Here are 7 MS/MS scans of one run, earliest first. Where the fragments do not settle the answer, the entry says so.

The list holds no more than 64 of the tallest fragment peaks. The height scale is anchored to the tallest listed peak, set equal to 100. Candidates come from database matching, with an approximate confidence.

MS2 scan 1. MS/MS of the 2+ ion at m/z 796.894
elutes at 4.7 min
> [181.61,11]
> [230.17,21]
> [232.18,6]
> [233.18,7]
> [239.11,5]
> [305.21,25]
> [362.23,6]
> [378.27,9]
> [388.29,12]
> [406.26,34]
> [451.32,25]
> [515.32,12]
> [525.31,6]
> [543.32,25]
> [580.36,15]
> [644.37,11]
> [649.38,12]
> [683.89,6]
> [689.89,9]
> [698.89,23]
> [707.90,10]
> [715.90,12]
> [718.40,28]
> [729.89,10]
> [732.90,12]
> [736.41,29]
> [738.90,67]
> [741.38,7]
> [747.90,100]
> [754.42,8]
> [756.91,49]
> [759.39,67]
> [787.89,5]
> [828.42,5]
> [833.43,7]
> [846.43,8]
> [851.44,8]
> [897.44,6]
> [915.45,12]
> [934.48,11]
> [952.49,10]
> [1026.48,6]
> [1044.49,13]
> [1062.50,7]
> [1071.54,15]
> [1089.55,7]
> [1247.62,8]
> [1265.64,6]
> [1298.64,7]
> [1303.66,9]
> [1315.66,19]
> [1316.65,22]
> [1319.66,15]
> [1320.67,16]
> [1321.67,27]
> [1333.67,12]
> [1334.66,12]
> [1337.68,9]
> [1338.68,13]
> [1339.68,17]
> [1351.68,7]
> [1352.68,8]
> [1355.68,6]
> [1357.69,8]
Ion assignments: y1 +K[+304.2071] at 451.32, y2 +E at 580.36, b1 +[+304.2071]-T at 406.26, b2 +H at 543.32, b3 +T at 644.37, b4 +D at 759.39, b5 +S at 846.43, y3-H3PO4 at 649.38, y4-H3PO4 at 736.41, y5-H3PO4 at 851.44, y6-H3PO4 at 952.49, y7-H3PO4 at 1089.55, b2-H2O at 525.31, b4-H2O at 741.38, b5-H2O at 828.42, b6-H3PO4 at 915.45, b7-H3PO4 at 1044.49, a1 at 378.27, a2 at 515.32, prec-H3PO4(2+) at 747.90, prec-H2O(2+) at 787.89, internal HT at 239.11, tag ion at 305.21
Peptide call: [+304.2071]-THTDSS[+79.9663]EK[+304.2071] (prob. 0.99)
Matched intensity: 44%
Protein match: Golgi resident protein GCP60 (ACBD3, Q9H3P7)
Observed mass: 1591.773 Da

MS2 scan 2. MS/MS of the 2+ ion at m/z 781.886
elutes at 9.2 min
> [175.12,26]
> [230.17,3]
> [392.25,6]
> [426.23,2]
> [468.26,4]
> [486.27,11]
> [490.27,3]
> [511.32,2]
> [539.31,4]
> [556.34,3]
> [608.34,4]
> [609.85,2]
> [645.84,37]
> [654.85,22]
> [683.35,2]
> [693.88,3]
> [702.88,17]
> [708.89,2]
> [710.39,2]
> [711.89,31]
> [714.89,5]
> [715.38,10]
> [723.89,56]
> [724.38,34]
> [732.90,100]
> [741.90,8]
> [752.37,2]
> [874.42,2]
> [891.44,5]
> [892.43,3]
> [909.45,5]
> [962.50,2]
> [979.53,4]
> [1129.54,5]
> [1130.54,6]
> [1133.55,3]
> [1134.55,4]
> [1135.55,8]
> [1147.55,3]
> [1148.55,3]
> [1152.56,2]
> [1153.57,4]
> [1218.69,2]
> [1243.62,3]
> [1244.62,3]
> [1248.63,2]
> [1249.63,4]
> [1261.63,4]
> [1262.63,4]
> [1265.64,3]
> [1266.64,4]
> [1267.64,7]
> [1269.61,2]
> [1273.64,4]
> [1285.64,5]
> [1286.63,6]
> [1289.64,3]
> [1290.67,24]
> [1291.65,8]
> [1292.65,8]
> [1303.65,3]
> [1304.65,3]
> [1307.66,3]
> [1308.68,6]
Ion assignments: y1 +R at 175.12, y4 +PVD at 486.27, b1 +[+304.2071]-S at 392.25, b2 +F at 539.31, y4-H2O at 468.26, b3-H3PO4 at 608.34, b6-H3PO4 at 979.53, b6-H3PO4(2+) at 490.27, b9-H3PO4 at 1290.67, b9-H3PO4(2+) at 645.84, a2 at 511.32, prec-H3PO4(2+) at 732.90
Peptide call: [+304.2071]-SFS[+79.9663]SQRPVDR (prob. 0.55) / [+304.2071]-SFSS[+79.9663]QRPVDR (prob. 0.40)
Localization is not certain.
Protein match: Protein PRRC2C (PRRC2C, Q9Y520)
Observed mass: 1561.757 Da

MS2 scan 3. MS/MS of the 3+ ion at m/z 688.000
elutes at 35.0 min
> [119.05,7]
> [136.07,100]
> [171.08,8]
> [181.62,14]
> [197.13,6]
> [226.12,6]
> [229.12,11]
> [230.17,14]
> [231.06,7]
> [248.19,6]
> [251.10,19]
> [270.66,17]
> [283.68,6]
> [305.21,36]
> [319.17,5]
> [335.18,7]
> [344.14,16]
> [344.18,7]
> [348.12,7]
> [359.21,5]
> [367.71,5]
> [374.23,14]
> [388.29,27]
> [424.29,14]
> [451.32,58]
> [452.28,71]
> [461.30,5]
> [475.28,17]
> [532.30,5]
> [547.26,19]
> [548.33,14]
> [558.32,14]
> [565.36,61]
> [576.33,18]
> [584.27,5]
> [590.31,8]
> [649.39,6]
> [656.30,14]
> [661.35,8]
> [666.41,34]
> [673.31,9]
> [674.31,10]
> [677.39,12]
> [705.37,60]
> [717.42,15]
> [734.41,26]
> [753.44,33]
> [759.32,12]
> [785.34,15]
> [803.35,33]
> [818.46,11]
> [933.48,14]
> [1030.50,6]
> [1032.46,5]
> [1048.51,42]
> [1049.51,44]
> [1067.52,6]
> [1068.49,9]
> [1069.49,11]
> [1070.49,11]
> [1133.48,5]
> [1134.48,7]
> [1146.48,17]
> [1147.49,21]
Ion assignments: y1 +K[+304.2071] at 451.32, y2 +N at 565.36, y3 +T at 666.41, y4 +S at 753.44, b3 +[+304.2071]-S[+79.9663]TT at 674.31, b4 +E at 803.35, b7 +LDD at 1146.48, y2-NH3 at 548.33, b2-H3PO4 at 475.28, b3-H3PO4 at 576.33, b3-H2O at 656.30, b4-H3PO4 at 705.37, b4-H2O at 785.34, b5-H3PO4 at 818.46, b6-H3PO4 at 933.48, b7-H3PO4 at 1048.51, internal LD at 229.12, internal DD at 231.06, internal YS at 251.10, internal LDD at 344.14, Y immonium at 136.07, tag ion at 305.21, b7-H3PO4 iso1 at 1049.51, b7 iso1 at 1147.49
Peptide call: [+304.2071]-S[+79.9663]TTELDDYSTNK[+304.2071] (prob. 0.95)
Matched intensity: 61%
Protein match: LIM domain only protein 7 (LMO7, Q8WWI1)
Observed mass: 2060.978 Da

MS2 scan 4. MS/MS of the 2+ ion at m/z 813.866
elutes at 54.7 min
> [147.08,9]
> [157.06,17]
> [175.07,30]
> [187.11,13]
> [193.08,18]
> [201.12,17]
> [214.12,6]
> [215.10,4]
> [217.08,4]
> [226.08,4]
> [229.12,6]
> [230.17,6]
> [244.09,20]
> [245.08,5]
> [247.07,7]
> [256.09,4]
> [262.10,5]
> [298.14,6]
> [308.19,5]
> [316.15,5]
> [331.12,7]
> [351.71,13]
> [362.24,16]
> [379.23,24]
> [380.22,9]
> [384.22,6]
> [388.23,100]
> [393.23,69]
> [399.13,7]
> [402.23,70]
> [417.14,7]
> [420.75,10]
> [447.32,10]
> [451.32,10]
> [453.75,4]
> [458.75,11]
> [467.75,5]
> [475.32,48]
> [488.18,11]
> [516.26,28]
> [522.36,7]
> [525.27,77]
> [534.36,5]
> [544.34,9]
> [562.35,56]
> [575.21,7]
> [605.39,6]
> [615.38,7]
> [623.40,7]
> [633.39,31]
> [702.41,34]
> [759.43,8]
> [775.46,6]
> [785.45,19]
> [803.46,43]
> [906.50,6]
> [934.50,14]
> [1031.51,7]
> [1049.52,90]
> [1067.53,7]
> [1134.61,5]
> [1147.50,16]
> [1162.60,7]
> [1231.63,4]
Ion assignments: y2 +SS at 193.08, b1 +[+304.2071]-G at 362.24, b2 +L at 475.32, b3 +S at 562.35, b4 +A at 633.39, b8 at 1147.50, y2-H2O at 175.07, y3-H2O at 262.10, b3-H2O at 544.34, b4-H2O at 615.38, b5-H3PO4 at 702.41, b6-H3PO4 at 803.46, b7-H3PO4 at 934.50, b8-H3PO4 at 1049.52, b9-H3PO4 at 1162.60, a2 at 447.32, a3 at 534.36, a4 at 605.39, internal DLS-H2O at 298.14, internal DLS at 316.15
Peptide call: [+304.2071]-GLSAS[+79.9663]TMDLSSSS (prob. 0.95)
Matched intensity: 40%
Protein match: Kinesin light chain 4 (KLC4, Q9NSK0)
Observed mass: 1625.717 Da

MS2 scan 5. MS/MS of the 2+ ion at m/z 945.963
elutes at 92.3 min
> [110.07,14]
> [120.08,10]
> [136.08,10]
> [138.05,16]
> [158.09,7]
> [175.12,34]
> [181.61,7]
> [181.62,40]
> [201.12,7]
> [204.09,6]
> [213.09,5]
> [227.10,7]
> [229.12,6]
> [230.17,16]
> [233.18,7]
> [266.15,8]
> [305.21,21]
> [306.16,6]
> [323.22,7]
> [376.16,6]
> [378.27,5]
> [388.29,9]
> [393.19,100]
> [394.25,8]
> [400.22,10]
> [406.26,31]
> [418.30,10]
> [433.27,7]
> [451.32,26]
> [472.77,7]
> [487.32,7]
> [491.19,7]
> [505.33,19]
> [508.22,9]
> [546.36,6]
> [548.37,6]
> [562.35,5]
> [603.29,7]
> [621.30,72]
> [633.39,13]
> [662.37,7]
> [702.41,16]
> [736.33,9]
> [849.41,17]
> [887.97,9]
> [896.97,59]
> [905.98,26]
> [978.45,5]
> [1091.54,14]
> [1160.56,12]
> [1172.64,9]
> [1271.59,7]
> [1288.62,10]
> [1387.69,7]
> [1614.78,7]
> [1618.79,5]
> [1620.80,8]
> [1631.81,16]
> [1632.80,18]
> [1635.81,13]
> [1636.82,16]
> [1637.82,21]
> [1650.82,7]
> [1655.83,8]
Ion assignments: y1 +R at 175.12, y2 +M at 306.16, y3 +S at 393.19, y4 +D at 508.22, y5 +L at 621.30, y6 +D at 736.33, y7 +I at 849.41, y8 +E at 978.45, y9 +L at 1091.54, b1 +[+304.2071]-T at 406.26, b2 +V at 505.33, b3 +Q at 633.39, y1-NH3 at 158.09, y3-NH3 at 376.16, y4-NH3 at 491.19, y5-H2O at 603.29, y10-H3PO4 at 1160.56, y11-H3PO4 at 1288.62, y12-H3PO4 at 1387.69, b2-H2O at 487.32, b4-H3PO4 at 702.41, b8-H3PO4 at 1172.64, a1 at 378.27, prec-H3PO4(2+) at 896.97, internal ID-CO at 201.12, internal ID at 229.12, tag ion at 305.21
Peptide call: [+304.2071]-TVQS[+79.9663]LEIDLDSMR (prob. 0.99)
Matched intensity: 55%
Protein match: Keratin, type I cytoskeletal 18 (KRT18, P05783)
Observed mass: 1889.911 Da

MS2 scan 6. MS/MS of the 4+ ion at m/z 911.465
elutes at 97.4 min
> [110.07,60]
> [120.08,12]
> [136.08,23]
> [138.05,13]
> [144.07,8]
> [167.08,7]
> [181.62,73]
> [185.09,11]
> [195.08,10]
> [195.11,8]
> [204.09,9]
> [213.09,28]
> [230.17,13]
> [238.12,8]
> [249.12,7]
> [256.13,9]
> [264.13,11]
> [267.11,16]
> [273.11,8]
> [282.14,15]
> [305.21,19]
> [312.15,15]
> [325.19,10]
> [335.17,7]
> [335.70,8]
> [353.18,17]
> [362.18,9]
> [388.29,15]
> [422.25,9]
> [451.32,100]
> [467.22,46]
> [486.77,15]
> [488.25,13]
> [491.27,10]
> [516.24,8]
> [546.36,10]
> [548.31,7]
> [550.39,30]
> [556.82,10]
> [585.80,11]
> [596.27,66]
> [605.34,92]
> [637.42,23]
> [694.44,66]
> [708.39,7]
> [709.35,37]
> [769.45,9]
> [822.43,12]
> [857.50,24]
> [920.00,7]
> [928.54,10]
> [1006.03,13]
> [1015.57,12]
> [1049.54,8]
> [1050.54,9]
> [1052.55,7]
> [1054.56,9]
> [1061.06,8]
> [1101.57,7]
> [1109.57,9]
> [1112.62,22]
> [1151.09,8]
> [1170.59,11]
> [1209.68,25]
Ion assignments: y1 +K[+304.2071] at 451.32, y2 +V at 550.39, y3 +S at 637.42, y4 +G at 694.44, y5 +Y at 857.50, y6 +A at 928.54, y7 +S at 1015.57, y8 +P at 1112.62, y8(2+) at 556.82, y9 +P at 1209.68, y9(2+) at 605.34, b4 at 467.22, b5 +E at 596.27, b6 +I at 709.35, b7 +L at 822.43, b2-H2O at 213.09, b3-H2O at 312.15, b13-H3PO4(2+) at 920.00, b15-H3PO4(2+) at 1006.03, internal PS-H2O at 167.08, internal PS at 185.09, internal PP at 195.11, internal PSA-H2O at 238.12, internal PSA at 256.13, internal PPS-H2O at 264.13, internal HE at 267.11, internal PPS at 282.14, internal PPSA at 353.18, internal EILC[+57.0215] at 516.24, H immonium at 110.07, Y immonium at 136.08, tag ion at 305.21
Peptide call: [+42.0106]-STVHEILC[+57.0215]K[+304.2071]LS[+79.9663]LEGDHSTPPSAYGSVK[+304.2071] (prob. 0.98)
Matched intensity: 70%
Observed mass: 3641.831 Da

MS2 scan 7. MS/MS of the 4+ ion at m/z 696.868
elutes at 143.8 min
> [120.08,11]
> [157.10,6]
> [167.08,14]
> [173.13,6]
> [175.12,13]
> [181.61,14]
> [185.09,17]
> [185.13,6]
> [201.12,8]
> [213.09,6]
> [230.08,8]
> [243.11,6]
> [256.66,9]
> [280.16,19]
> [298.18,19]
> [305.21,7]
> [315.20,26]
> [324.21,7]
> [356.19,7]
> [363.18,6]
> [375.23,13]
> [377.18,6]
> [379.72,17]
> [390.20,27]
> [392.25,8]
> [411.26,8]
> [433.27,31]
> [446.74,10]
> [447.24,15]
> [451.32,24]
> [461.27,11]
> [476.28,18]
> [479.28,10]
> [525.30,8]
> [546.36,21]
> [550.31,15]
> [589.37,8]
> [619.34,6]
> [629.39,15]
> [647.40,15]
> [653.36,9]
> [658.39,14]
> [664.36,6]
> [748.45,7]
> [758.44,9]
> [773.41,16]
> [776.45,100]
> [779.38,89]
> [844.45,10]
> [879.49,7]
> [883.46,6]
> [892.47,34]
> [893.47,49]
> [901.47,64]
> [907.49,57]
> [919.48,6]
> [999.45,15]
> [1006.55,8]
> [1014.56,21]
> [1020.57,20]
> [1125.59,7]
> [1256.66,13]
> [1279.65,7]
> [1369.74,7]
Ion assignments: y1 +R at 175.12, y3 +SL at 375.23, y4 +T at 476.28, y5 +L at 589.37, y9 at 999.45, b1 +[+304.2071]-Q at 433.27, b2 +L at 546.36, b3 +T at 647.40, b4 +E at 776.45, b5 +M at 907.49, b6 +L at 1020.57, y6-H3PO4 at 658.39, y7-H3PO4 at 773.41, y8-H3PO4 at 844.45, y9-H3PO4 at 901.47, y10-H3PO4 at 1014.56, y12-H3PO4 at 1256.66, y13-H3PO4 at 1369.74, b3-H2O at 629.39, b4-H2O at 758.44, a4 at 748.45, a5 at 879.49, internal PS-CO at 157.10, internal PS-H2O at 167.08, internal SI-CO at 173.13, internal PS at 185.09, internal SI at 201.12, internal NQ at 243.11, internal LPS-H2O at 280.16, internal LPS at 298.18, internal LNQ at 356.19, internal LPSI at 411.26, internal PSILN at 525.30, internal PSILNQ at 653.36, tag ion at 305.21
Peptide call: [+304.2071]-QLTEMLPSILNQLGADS[+79.9663]LTSLR (prob. 0.99)
Matched intensity: 58%
Protein match: Transcription factor BTF3 (BTF3, P20290)
Observed mass: 2783.443 Da

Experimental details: Source species: Homo sapiens. Experimental condition: strain: RPE1; material: cells; tmt mix: wild type and Cdh1 mutant, barasertib and untreated. enzyme=trypsin. Instrument: Orbitrap Eclipse; fragmentation: HCD.